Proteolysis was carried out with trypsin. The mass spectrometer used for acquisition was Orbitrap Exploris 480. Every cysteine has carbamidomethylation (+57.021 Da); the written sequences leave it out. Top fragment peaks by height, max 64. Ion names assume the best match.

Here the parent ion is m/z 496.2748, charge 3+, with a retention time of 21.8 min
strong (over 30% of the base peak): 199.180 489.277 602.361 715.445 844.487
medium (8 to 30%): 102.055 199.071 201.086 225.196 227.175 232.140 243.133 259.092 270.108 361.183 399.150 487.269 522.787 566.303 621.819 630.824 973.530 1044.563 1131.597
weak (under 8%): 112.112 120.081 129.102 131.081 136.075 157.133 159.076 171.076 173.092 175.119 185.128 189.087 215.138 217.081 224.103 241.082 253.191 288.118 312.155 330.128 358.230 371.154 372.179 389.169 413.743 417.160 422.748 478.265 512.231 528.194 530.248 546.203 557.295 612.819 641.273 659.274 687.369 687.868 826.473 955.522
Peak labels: y_1 175.119, y_2 232.140, y_3 361.183, y_4 489.277, y_5 602.361, y_6 715.445, y_6++ 358.230, y_7 844.487, y_7++ 422.748, y_8 973.530, y_8++ 487.269, y_9 1044.563, y_9++ 522.787, y_10 1131.597, y_10++ 566.303, y_11++ 630.824, y_12++ 687.369, b_2 227.175, y_7-H2O 826.473, y_7-H2O++ 413.743, y_8-H2O 955.522, y_8-H2O++ 478.265, y_10-H2O++ 557.295, y_11-H2O++ 621.819, a_2 199.180, internal-SA-CO 131.081, internal-SA 159.076, internal-AE-CO 173.092, internal-ES-CO 189.087, internal-ES-H2O 199.071, internal-AE 201.086, internal-IE-CO 215.138, internal-ES 217.081, internal-EE-H2O 241.082, internal-IE 243.133, internal-EE 259.092, internal-ESA-H2O 270.108, internal-ESA 288.118, internal-AEE 330.128, internal-ESAE 417.160, E immonium 102.055, y_12++ isotope 687.868
Match: LIESAEELIKEGR
Estimated confidence: 99%
PTMs: none
Mass error: -0.9 ppm
Bonds covered: 12 of 12
Neutral mass: 1485.803 Da